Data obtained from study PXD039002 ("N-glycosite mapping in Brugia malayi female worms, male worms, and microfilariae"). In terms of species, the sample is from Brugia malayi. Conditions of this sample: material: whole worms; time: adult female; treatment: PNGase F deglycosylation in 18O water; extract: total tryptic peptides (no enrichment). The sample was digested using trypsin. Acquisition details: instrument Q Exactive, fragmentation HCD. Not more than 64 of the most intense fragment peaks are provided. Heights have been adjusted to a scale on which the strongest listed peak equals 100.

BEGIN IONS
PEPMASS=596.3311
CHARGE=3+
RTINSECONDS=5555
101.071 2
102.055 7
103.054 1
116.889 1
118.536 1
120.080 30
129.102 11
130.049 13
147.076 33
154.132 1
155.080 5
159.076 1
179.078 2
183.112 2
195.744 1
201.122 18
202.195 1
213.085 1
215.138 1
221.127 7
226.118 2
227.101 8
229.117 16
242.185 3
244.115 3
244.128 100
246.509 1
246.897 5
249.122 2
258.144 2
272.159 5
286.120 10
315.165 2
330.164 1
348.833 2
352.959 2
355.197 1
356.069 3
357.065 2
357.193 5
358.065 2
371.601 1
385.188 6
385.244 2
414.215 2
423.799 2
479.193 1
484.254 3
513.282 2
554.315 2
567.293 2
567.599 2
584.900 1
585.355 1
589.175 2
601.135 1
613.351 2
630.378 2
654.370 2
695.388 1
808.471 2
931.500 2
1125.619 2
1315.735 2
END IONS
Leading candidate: VETGILKPGMVVTFAPQ, strong
Modified residues: none
Chemical formula: C82H135N19O23S
Calculated mass: 1785.9699 Da
Precursor error: +0.9 ppm
Explained intensity: 79%
Bonds covered: 7 of 16
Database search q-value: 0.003
Protein match: Elongation factor 1-alpha (Bm5195, A0A1I9G191)
Residues: 267-283
Taxon: Brugia malayi
Measured neutral mass: 1785.971 Da
Peptide ends: one end was not made by the enzyme
Stretches of unproven order: V1-E2, G4-L6, K7-V11, V12-F14
Peak assignments: 244.128 = y2 | 147.076 = y1 | 120.080 = immonium F | 201.122 = a2 | 229.117 = b2 | 130.049 = y1-17 | 286.120 = PGM internal | 227.101 = y2-17 | 102.055 = immonium E | 221.127 = TF-28 internal | 385.188 = PGMV internal | 272.159 = TGI internal | 155.080 = PG internal | 484.254 = PGMVV internal | 242.185 = LK internal | 613.351 = b6 | 1125.619 = b11 | 414.215 = KPGM internal | 315.165 = y3 | 249.122 = TF internal | 654.370 = b13-18^2+ | 101.071 = immonium Q | 554.315 = b11-18^2+ | 385.244 = TGIL internal | 226.118 = y2-18 | 330.164 = b3 | 159.076 = TG internal | 585.355 = a6